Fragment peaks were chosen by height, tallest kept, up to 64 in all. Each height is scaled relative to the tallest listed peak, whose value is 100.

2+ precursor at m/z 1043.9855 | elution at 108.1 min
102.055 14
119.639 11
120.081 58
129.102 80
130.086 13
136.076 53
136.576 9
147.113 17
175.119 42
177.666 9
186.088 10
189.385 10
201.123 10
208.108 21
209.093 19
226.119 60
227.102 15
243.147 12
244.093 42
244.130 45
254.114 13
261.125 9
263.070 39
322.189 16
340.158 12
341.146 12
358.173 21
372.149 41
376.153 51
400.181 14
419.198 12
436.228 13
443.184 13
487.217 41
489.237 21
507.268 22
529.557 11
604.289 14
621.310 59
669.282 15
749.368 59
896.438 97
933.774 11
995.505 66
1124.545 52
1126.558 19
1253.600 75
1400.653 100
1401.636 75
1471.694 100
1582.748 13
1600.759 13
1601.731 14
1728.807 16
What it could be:
1. DKNEQAFEEVFQNANFR isolated at M+1, probability 90%
Modifications: none
Explained intensity: 68%
From protein: Replication protein A 70 kDa DNA-binding subunit (RPA1, P27694)
Position in protein: 552-568
Measured neutral mass: 2085.956 Da (M+1 peak)
Labelled peaks: 175.119 is y1, 322.189 is y2, 436.228 is y3, 507.268 is y4, 621.310 is y5, 749.368 is y6, 896.438 is y7, 995.505 is y8, 1124.545 is y9, 1253.600 is y10, 1400.653 is y11, 1471.694 is y12, 1728.807 is y14, 244.130 is b2, 358.173 is b3, 487.217 is b4, 419.198 is y3-17, 604.289 is y5-17, 1582.748 is y13-17, 226.119 is b2-18, 227.102 is b2-17, 340.158 is b3-18, 341.146 is b3-17, 669.282 is b6-17, 186.088 is internal-NA, 243.147 is internal-KN, 244.093 is internal-NE, 372.149 is internal-NEQ, 102.055 is imm(E), 120.081 is imm(F)

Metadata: The sample was obtained from Homo sapiens. Protein cleavage by trypsin. Ion dissociation was performed by HCD.